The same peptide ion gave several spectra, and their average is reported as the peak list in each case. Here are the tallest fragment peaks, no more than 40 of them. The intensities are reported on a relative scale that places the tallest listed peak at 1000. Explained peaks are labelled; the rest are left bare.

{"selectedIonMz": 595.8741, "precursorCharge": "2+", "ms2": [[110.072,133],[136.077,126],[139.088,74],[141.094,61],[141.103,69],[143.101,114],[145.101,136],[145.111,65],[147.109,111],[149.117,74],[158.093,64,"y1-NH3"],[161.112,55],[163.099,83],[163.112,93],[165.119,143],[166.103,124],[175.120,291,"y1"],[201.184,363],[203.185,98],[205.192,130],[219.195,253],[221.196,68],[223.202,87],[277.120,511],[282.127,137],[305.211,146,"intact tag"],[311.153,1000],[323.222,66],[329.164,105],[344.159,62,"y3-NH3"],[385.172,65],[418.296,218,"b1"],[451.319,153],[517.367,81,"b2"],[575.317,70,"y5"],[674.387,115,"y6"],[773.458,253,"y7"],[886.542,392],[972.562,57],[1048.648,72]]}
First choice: [iTRAQ8plex]-IVVTLGER - 99%
Molecular formula: C46[13C]7H95N14[15N]O15
Monoisotopic mass: 1189.7337 Da
Intensity explained: 21%
Bonds covered: 4 of 7
Organism: Escherichia coli

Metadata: This sample is of Escherichia coli origin. Precursor fragmentation: HCD.